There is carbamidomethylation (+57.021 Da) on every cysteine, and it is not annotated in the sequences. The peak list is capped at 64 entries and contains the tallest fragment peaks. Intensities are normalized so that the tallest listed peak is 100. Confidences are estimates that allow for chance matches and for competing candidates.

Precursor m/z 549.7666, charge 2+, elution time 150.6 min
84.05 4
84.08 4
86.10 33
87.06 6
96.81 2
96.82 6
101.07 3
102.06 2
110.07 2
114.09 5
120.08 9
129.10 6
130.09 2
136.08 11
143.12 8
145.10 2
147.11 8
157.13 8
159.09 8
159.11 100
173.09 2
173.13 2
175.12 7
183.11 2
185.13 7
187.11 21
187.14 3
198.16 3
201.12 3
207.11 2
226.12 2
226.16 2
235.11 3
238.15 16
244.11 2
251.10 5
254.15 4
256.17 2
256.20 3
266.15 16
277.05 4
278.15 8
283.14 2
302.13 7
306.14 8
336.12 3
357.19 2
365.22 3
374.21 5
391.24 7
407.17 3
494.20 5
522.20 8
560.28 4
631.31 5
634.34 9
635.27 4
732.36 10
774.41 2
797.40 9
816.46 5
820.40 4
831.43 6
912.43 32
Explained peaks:
y(1) +K 147.11
y(2) +M 278.15
y(3) +I 391.24
y(5) +GW 634.34
y(6) +Y 797.40
y(7) +D 912.43
b(2) +SV 187.11
b(3) +D 302.13
y(1)-H2O 129.10
y(1)-NH3 130.09
y(3)-NH3 374.21
a(2) 159.11
internal-GW 244.11
internal-DYG 336.12
internal-GWI 357.19
internal-YGW 407.17
internal-DYGW 522.20
immonium K-NH3 84.08
immonium L/I 86.10
immonium Y 136.08
immonium W 159.09
Peptide matches:
- SVDYGWIMK (99%)
Monoisotopic mass: 1097.5216 Da
Precursor error: -2.7 ppm
Matched intensity: 58%
Backbone bonds with an ion: 6 of 8
Precursor neutral mass: 1097.519 Da

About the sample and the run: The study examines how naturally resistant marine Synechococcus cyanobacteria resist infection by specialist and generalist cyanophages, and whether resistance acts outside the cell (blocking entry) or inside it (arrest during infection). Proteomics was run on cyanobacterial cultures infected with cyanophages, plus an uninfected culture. Sample conditions: organism: Synechococcus; treatment: cyanophage infection. Proteolysis: trypsin. Spectra were recorded on Q Exactive using HCD fragmentation.